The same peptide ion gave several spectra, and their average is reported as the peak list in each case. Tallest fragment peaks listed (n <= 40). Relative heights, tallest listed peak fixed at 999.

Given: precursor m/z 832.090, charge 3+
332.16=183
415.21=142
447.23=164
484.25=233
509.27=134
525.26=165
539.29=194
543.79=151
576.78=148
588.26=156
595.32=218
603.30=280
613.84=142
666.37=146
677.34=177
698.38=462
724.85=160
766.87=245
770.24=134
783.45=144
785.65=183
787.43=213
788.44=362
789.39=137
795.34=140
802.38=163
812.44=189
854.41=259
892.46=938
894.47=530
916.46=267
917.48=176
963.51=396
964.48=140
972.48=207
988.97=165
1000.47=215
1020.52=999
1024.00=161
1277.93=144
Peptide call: TMVVATLAEVAQEMGAPISAYVDK 0.90
Elemental formula: C109H180N26O36S2 | Calculated mass: 2493.2495 Da | Residues whose order the peaks leave open: T1-V3, V4-T6, L7-A8, V10-M14, P17-K24
Identified fragments:
m/z 332.16: b3
m/z 415.21: internal-TLAE
m/z 484.25: b5-H2O
m/z 603.30: b6
m/z 698.38: b7-H2O
m/z 787.43: b8
m/z 854.41: y16²⁺
m/z 892.46: y8
m/z 916.46: b9
m/z 963.51: y9
m/z 1020.52: y10
m/z 1024.00: y20-NH3²⁺

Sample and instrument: Taxonomy: Zea mays. Acquired with CID fragmentation.